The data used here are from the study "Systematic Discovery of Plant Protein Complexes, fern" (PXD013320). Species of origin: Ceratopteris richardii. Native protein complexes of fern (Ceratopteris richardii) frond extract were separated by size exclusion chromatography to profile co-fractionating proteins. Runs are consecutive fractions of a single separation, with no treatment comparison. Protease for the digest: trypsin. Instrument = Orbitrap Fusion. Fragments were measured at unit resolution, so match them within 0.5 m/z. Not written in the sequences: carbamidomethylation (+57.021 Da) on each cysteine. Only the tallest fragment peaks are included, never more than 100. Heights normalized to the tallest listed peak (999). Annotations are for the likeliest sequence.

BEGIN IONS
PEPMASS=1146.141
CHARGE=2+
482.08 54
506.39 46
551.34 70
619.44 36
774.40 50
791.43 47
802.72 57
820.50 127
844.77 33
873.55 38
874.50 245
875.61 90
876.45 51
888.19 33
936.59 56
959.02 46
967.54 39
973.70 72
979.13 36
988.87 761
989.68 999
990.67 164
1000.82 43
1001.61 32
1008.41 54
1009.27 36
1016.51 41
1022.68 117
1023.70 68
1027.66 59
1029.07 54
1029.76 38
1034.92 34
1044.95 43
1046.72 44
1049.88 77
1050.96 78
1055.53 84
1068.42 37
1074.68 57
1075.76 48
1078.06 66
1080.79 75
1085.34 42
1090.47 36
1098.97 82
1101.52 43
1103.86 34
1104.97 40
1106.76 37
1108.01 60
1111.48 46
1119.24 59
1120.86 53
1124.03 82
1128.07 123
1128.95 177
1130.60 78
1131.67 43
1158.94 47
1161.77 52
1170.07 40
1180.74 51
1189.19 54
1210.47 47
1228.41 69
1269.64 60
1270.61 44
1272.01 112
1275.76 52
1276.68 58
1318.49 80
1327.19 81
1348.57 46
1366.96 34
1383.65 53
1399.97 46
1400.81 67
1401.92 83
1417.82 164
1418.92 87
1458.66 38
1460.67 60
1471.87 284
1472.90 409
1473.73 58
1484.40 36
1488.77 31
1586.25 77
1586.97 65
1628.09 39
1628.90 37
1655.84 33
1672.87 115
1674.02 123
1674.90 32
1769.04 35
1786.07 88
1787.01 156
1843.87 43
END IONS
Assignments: {"874.50": "y8", "973.70": "y9 +V", "1074.68": "y10 +T", "1161.77": "y11 +S", "1275.76": "y12 +N", "1471.87": "y14 +PV", "1672.87": "y16 +SN", "1786.07": "y17 +I", "506.39": "b5", "619.44": "b6 +I", "820.50": "b8 +SN", "1016.51": "b10 +PV", "1130.60": "b11 +N", "1417.82": "b14 +STV", "1655.84": "y16-NH3", "1769.04": "y17-NH3", "1400.81": "b14-NH3", "875.61": "y8 13C", "1075.76": "y10 13C", "1131.67": "b11 13C", "1418.92": "b14 13C", "1674.02": "y16 13C"}
Putative peptide: AVVHVISNPVNSTVPIAAEVFK
How sure: 0.90
Formula: C105H171N27O30 | Bonds covered: 8 of 21 | From protein: Malate dehydrogenase (KP509_28G009700, A0A8T2RC08) | Taxon: Ceratopteris richardii | Neutral mass: 2290.267 Da